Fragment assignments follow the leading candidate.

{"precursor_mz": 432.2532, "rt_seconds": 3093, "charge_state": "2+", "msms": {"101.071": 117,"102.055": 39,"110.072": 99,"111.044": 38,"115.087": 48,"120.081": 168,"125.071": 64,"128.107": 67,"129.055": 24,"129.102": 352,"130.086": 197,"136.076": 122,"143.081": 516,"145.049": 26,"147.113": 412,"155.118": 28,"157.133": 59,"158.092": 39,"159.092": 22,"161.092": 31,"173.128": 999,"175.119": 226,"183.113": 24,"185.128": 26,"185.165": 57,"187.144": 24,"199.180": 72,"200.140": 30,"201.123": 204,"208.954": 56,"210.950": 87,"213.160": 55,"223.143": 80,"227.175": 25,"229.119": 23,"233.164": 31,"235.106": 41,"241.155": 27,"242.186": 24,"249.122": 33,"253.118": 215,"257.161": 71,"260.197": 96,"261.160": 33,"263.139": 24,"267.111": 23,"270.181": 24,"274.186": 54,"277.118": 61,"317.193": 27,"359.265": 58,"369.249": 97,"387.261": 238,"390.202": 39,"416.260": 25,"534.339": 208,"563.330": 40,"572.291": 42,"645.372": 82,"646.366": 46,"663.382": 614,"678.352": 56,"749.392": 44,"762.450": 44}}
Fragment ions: 173.13: a2, 663.38: y5, 175.12: y1, 534.34: y4, 201.12: b2, 120.08: imm(F), 645.37: y5-18, 257.16: y2-17, 277.12: EF internal, 185.17: LV-28 internal, 213.16: LV internal, 274.19: y2, 762.45: y6, 102.06: imm(E), 390.20: EFL internal, 158.09: y1-17, 249.12: EF-28 internal, 261.16: FL internal, 233.16: FL-28 internal, 183.11: b2-18, 229.12: VE internal
Likeliest peptide: TVEFLVR
Match confidence: 0.99
Modified residues: none; Monoisotopic mass: 862.4913 Da; Explained intensity: 45%; Cleavages seen: 5 of 6; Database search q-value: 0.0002; Source protein: AT02348p (UQCR-C2, Q9VV75); Observed mass: 862.492 Da; Residues the ladder does not order: F4-L5

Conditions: Sample source (organism): Drosophila melanogaster. The proteins underwent trypsin digestion. Spectra from Q Exactive, fragmentation method HCD.